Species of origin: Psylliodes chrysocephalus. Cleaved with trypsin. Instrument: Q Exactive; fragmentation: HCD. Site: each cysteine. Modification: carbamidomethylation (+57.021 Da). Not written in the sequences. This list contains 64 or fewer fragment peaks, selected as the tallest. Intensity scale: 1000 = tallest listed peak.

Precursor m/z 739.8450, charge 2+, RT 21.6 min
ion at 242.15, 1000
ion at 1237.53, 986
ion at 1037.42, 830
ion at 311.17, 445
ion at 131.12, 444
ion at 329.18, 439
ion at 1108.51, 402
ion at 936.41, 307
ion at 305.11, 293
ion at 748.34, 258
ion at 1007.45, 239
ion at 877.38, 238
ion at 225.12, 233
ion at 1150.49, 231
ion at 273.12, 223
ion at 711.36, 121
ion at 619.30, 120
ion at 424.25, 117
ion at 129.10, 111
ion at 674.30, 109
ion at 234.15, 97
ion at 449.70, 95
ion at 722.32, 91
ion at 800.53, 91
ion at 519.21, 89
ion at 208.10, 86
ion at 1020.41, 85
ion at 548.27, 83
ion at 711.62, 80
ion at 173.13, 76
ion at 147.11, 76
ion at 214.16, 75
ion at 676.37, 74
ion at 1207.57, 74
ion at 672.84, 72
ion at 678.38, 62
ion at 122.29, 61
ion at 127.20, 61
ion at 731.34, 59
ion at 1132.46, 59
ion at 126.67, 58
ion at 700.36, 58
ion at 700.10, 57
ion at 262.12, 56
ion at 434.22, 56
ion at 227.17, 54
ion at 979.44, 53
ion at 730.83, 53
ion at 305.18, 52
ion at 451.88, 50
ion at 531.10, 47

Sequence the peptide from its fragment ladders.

The neutral mass of the precursor (m/z 739.8450, 2+) is 1477.675 Da.

The y ladder begins at 19.018 (water plus a proton) and is read from the C-terminus:
y1 147.11: +128.09 = K
y2 234.15: +87.04 = S
y3 305.18: +71.03 = A
y4 434.22: +129.04 = E
y5 548.27: +114.05 = N
y6 619.30: +71.03 = A
y7 748.34: +129.04 = E
y8 877.38: +129.04 = E
y9 1037.42: +160.04 = C(+57.02)
y11 1237.53: +200.11 = a gap that fits L/I + S, or T + V (order open)
MH+ - last y ion: 241.15 = a gap that fits L/I + Q (order open)

From a start of one proton (1.007), the b ions read from the N-terminal end:
b2 242.15: +241.14 = a gap that fits L/I + Q (order open)
b3 329.18: +87.03 = S
b? 731.34: +402.16 = an unresolved gap

Between the cleavages of b 329.18 and y 1037.42, by the precursor mass: 113.09 = L/I

Sequence with mass gaps: [241.14]SLCEEANEASK. I and L are not distinguished.

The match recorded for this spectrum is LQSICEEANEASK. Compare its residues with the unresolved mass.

241.14 Da is LQ, whose residues add up to 241.143.
Calculated mass 1477.672 Da; observed 1477.675 Da.

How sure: very strong
Annotated peaks: {"147.11": "y1", "234.15": "y2", "305.18": "y3", "434.22": "y4", "548.27": "y5", "619.30": "y6", "748.34": "y7", "877.38": "y8", "1037.42": "y9", "519.21": "y9(2+)", "1237.53": "y11", "242.15": "b2", "329.18": "b3", "731.34": "b6", "129.10": "y1-18", "674.30": "y12-18(2+)", "225.12": "b2-17", "311.17": "b3-18", "424.25": "b4-18", "214.16": "a2", "730.83": "prec-18(2+)"}